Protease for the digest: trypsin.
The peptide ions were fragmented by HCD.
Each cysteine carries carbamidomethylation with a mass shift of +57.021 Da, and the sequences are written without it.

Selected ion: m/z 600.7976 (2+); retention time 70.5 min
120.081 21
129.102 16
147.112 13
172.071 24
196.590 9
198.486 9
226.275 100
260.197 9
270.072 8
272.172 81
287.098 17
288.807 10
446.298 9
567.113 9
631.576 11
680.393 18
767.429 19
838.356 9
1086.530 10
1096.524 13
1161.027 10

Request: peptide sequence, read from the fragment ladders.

Taking the precursor at m/z 600.7976 with its charge of 2+, we get a neutral mass of 1199.581 Da.

y ladder, starting at 19.018 for water plus a proton, read from the C-terminus:
y1 147.112: +128.094 = K
y2 260.197: +113.085 = L/I
y4 446.298: +186.101 = possibly S + V
y6 680.393: +234.095 = possibly A + Y, or F + S, or H + P
y7 767.429: +87.036 = S
y(n) 1086.530: +319.101 = a gap of unknown composition
Remainder from the last y ion to MH+: 114.06 = N

b series, N-terminal residue first, counted from a proton (1.007):
b2 172.071: +171.064 = possibly G + N
b3 287.098: +115.027 = D

Across the two ladders, b 172.071 to the complement of y 1086.530: 57.01 = G
Across the two ladders, b 287.098 to the complement of y 767.429: 147.07 = F

What the steps support is NGDFS[234.095 Da][186.101 Da]LK; they leave the rest open. Read L as L or I.

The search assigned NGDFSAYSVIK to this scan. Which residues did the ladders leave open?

Gap 234.095 -> AY (234.100)
Gap 186.101 -> SV (186.100)
Whole peptide: calculated 1199.582 Da, measured 1199.581.

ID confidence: 0.99
Peak annotations:
imm F 120.081
y1-H2O 129.102
y1 147.112
b2 172.071
y2 260.197
b3-NH3 270.072
b3 287.098
y4 446.298
y6 680.393
y7 767.429
y10 1086.530